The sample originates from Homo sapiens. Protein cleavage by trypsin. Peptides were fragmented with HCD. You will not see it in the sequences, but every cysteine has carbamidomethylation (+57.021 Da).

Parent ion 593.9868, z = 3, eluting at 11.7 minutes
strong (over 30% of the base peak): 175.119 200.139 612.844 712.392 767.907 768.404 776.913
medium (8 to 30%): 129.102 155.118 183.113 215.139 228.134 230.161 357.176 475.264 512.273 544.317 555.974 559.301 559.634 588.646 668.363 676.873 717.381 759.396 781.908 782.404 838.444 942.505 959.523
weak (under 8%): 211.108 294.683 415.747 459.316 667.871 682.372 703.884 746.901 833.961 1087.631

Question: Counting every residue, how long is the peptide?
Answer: Length: 14 residues.

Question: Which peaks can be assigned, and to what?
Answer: 175.119 = y1 +R; 459.316 = y3 +KR; 230.161 = y3++; 294.683 = y4++ +E; 415.747 = y6++ +LE; 959.523 = y7 +E; 1087.631 = y8 +K; 544.317 = y8++; 612.844 = y9++ +H; 676.873 = y10++ +Q; 712.392 = y11++ +A; 475.264 = y11+++; 776.913 = y12++ +E; 555.974 = y13+++ +L; 228.134 = b2 +NL; 357.176 = b3 +E; 942.505 = y7-NH3; 667.871 = y10-H2O++; 668.363 = y10-NH3++; 703.884 = y11-NH3++; 767.907 = y12-H2O++; 768.404 = y12-NH3++; 211.108 = b2-NH3; 200.139 = a2

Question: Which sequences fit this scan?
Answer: NLEAQHKELEEKRR
Probability correct: 0.99